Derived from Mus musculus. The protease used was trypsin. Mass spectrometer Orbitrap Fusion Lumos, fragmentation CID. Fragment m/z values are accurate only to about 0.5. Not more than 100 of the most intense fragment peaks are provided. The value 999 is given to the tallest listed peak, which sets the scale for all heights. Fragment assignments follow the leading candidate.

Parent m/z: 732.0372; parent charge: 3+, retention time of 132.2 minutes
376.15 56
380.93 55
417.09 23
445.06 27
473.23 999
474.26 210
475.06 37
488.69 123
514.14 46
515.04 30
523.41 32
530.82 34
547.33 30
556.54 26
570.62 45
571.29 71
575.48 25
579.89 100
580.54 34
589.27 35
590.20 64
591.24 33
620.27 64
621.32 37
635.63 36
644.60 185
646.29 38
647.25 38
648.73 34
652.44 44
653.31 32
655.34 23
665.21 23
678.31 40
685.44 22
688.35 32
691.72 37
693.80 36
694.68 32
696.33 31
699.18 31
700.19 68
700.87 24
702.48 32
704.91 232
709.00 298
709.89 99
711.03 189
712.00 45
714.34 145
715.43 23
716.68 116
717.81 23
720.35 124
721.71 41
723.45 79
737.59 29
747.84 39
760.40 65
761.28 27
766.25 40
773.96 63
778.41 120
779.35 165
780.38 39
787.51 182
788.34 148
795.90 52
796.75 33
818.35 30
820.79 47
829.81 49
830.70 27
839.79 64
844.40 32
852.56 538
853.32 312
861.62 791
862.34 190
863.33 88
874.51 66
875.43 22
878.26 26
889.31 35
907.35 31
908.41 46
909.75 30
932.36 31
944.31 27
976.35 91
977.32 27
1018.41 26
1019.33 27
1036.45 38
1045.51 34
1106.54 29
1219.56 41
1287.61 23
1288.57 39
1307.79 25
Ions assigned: 473.23 -> y2 +PK(tmt), 620.27 -> y3 +M(ox), 778.41 -> y5 +GT, 1036.45 -> y7 +EE, 1045.51 -> b7, 579.89 -> b8²⁺ +I, 1287.61 -> b9 +E, 644.60 -> b9²⁺, 709.00 -> b10²⁺ +E, 861.62 -> b13²⁺ +GTM(ox), 779.35 -> b12-H2O²⁺ or b12-NH3²⁺, 852.56 -> b13-H2O²⁺ or y13-NH3²⁺
Best match: (tmt)-LMHM(ox)ADTIEEGTM(ox)PK(tmt)
Estimated confidence: likely, 80%
Other candidates: (tmt)-LM(ox)HMADTIEEGTM(ox)PK(tmt) (long shot, 20%)
These differ only in where the modification sits.
From protein: Guanine nucleotide-binding protein G(t) subunit alpha-1 (Gnat1, P20612); Species: Mus musculus; Neutral mass: 2193.090 Da